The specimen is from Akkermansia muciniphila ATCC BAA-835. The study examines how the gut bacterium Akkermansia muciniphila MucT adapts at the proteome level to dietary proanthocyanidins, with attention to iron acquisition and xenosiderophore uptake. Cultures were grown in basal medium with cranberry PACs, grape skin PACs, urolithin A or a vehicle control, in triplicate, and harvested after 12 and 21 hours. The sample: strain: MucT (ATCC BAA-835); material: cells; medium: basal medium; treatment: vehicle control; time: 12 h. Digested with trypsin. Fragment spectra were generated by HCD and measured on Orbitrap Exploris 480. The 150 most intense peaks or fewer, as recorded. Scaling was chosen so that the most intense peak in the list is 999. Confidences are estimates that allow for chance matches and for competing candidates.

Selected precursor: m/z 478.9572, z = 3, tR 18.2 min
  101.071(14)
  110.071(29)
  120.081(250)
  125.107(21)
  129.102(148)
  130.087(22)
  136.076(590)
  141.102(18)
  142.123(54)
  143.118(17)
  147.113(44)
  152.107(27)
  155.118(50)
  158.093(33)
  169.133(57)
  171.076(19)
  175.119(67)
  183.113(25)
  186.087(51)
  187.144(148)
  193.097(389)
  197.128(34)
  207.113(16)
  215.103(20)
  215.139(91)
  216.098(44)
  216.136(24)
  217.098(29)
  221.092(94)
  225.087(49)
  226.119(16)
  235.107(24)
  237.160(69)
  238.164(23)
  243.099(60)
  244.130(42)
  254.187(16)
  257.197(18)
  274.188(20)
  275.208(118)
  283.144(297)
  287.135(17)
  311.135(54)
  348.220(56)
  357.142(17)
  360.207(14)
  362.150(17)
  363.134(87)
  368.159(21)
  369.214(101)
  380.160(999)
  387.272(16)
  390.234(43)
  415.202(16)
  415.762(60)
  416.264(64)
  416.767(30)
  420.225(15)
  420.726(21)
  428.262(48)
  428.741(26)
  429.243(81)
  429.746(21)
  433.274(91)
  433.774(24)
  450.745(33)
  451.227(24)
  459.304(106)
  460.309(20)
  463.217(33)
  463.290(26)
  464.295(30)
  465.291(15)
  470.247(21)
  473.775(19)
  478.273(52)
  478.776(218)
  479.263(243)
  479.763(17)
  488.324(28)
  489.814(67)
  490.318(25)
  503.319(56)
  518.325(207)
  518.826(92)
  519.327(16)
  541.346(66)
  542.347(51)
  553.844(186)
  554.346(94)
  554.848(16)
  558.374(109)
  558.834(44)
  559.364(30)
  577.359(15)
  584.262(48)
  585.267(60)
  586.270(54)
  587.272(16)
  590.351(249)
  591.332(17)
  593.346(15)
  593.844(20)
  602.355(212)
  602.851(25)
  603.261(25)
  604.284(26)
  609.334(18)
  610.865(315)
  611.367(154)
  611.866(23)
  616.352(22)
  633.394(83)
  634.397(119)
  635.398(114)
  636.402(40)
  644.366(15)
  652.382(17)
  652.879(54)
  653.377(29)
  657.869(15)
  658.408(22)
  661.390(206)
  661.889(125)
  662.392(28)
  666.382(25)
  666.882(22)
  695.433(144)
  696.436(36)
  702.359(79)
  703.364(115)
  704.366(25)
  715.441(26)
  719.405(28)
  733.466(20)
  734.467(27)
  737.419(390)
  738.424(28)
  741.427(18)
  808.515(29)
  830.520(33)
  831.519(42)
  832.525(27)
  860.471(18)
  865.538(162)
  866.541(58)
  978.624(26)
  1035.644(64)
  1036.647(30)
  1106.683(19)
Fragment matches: {"110.071": "Imm-H", "158.093": "y1-17", "175.119": "y1", "187.144": "a2", "197.128": "b2-18", "215.139": "b2", "274.188": "y2", "287.135": "int. TNA", "348.220": "y6^2", "433.274": "y8^2", "433.774": "y8^2+i", "459.304": "y4", "460.309": "y4+i", "489.814": "y9^2", "490.318": "y9^2+i", "518.325": "y10^2", "518.826": "y10^2+i", "519.327": "y10^2+2i", "541.346": "y5-17", "553.844": "y11^2", "554.346": "y11^2+i", "554.848": "y11^2+2i", "558.374": "y5", "602.355": "y12-17^2", "602.851": "y12-17^2+i", "609.334": "b7-18", "610.865": "y12^2", "611.367": "y12^2+i", "611.866": "y12^2+2i", "652.382": "y13-18^2", "652.879": "y13-17^2", "653.377": "y13-17^2+i", "661.390": "y13^2", "661.889": "y13^2+i", "662.392": "y13^2+2i", "695.433": "y6", "696.436": "y6+i", "808.515": "y7", "860.471": "b9-17", "865.538": "y8", "866.541": "y8+i", "978.624": "y9", "1035.644": "y10", "1036.647": "y10+i", "1106.683": "y11"}
First choice: LTNAGLGLHVGKVR [almost certain]
Calculated monoisotopic mass: 1433.8467 Da; Precursor error: +2.2 ppm; Bond coverage: 12 of 13; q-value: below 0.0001; Species: Akkermansia muciniphila; Precursor neutral mass: 1433.850 Da; Order not shown by the fragments: G11-K12
Another precursor seems to contribute: GYFSIDKK, charge 2, m/z 479.25; its peaks: y1 147.113, b2 221.092, y2 275.208, b3 368.159, y3 390.234, y4 503.319, y5 590.351, y6 737.419